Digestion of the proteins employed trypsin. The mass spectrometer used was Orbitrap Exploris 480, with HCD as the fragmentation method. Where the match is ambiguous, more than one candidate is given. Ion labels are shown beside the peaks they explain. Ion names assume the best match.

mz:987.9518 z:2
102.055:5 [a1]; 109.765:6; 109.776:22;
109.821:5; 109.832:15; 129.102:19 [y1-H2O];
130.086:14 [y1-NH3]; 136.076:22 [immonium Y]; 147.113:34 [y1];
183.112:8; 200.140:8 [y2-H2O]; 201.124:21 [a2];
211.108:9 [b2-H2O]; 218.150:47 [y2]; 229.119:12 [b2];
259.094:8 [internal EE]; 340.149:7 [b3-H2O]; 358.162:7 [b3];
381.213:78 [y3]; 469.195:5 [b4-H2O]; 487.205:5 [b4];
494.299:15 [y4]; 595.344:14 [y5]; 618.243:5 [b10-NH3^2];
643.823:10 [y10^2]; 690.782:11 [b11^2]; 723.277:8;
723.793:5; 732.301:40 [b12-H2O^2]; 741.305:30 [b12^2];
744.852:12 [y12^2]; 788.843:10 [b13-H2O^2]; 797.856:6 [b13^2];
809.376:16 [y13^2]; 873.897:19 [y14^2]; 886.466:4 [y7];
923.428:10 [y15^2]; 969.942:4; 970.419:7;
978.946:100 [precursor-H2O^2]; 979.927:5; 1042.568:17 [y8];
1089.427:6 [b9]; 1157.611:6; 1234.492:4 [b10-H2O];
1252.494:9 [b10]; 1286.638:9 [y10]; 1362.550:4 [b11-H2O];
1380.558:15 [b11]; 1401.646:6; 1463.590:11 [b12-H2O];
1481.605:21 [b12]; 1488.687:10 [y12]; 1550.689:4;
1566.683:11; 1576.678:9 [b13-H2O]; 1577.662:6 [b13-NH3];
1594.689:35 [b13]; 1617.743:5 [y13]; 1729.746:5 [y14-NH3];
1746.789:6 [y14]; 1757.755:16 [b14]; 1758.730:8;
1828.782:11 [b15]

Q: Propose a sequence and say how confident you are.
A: EVEESDEDRYQTIYAK
Confidence: 99%

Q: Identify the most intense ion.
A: The identity of the m/z 978.946 peak is precursor-H2O^2: the whole peptide after loss of water.

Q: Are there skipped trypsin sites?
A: 1 found, after R9.

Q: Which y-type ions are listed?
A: y1, y2, y3, y4, y5, y7, y8, y10, y12, y13, y14 and y15.